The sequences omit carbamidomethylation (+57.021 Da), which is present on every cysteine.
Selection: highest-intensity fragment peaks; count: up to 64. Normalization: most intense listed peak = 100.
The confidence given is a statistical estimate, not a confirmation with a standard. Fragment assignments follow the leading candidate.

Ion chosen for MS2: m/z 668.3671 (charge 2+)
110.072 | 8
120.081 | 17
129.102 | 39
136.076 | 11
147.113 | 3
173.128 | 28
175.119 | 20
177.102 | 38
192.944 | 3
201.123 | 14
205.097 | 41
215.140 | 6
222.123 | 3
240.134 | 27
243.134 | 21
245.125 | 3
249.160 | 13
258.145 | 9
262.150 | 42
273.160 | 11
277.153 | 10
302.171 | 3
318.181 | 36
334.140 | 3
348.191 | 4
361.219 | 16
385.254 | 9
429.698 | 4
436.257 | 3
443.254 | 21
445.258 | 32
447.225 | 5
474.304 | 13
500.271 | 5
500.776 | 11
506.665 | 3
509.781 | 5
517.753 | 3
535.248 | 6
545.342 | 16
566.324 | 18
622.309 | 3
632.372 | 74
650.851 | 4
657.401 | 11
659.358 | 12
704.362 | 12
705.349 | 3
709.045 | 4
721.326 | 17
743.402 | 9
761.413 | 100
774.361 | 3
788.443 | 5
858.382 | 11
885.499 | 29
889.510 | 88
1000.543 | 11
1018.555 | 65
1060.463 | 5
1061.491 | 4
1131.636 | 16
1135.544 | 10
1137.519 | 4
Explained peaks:
175.119	y1
262.150	y2
361.219	y3
474.304	y4
545.342	y5
632.372	y6
761.413	y7
889.510	y8
445.258	y8²⁺
1018.555	y9
509.781	y9²⁺
1131.636	y10
566.324	y10²⁺
205.097	b2
318.181	b3
447.225	b4
704.362	b6
245.125	y2-NH3
743.402	y7-H2O
436.257	y8-H2O²⁺
1000.543	y9-H2O
500.776	y9-H2O²⁺
774.361	b7-NH3
177.102	a2
659.358	precursor-H2O²⁺
215.140	int LE-CO
240.134	int EK-H2O
243.134	int LE
258.145	int EK
500.271	int LEKE
120.081	F immonium
Likeliest peptide: GFLEKESAIVSR - firm, 99%
Modifications: none | Theoretical neutral mass: 1334.7194 Da | Error: +0.2 ppm | Explained intensity: 71% | Cleavages seen: 10 of 11 | Protein: Nitric oxide synthase-interacting protein (NOSIP, Q9Y314) | Precursor neutral mass: 1334.720 Da | Order not fixed by the main ion series: G1-F2

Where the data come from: organism=Homo sapiens. The protein sample was treated with trypsin for digestion. The technique used to fragment the peptides was HCD.